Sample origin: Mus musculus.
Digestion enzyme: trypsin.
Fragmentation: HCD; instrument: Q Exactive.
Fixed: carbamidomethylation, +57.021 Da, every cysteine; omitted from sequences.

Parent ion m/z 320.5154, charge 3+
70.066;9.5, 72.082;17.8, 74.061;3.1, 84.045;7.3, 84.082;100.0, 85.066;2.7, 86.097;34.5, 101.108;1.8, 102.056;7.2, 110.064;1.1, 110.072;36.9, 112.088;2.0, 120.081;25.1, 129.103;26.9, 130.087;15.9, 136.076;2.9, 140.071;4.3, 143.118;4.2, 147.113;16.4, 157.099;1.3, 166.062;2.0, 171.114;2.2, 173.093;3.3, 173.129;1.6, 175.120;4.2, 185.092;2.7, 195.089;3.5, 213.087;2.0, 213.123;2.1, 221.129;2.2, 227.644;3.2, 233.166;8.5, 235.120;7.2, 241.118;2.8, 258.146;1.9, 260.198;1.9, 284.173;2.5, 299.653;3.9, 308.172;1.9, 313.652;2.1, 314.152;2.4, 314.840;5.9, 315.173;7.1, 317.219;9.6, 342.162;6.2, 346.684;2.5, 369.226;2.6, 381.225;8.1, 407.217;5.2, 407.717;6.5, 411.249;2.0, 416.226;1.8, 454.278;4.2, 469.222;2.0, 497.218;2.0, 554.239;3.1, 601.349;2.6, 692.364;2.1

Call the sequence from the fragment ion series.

The precursor ion at m/z 320.5154 carries charge 3+, so its neutral mass is 958.524 Da.

y ladder from the C-terminus, baseline water + proton = 19.018:
y1 147.113: +128.095 = K
y2 260.198: +113.085 = L/I
y3 317.219: +57.021 = G
y4 454.278: +137.059 = H
y5 601.349: +147.071 = F
From the last y ion up to MH+: 358.18 = a stretch that the mass alone does not identify

These steps get as far as [358.18 Da]FHGLK, leaving the gaps open. Leu and Ile weigh the same, so both are written L.

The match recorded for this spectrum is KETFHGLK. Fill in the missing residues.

KET accounts for the 358.18 gap (calc. 358.185).
Whole peptide: calculated 958.524 Da, measured 958.524.

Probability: 0.99
Fragment ions: 84.082: imm(K-NH3) | 110.072: imm(H) | 86.097: imm(L/I) | 129.103: y1-H2O | 120.081: imm(F) | 147.113: y1 | 130.087: y1-NH3 | 317.219: y3 | 84.045: imm(E-H2O) | 102.056: imm(E) | 342.162: b3-NH3 | 314.840: p-NH3+++ | 407.217: b7++ | 454.278: y4 | 227.644: y4++ | 74.061: y1++ | 241.118: b2-NH3 | 601.349: y5 | 313.652: b5-NH3++ | 308.172: internal HGL | 258.146: b2 | 260.198: y2 | 101.108: a1 | 416.226: y7++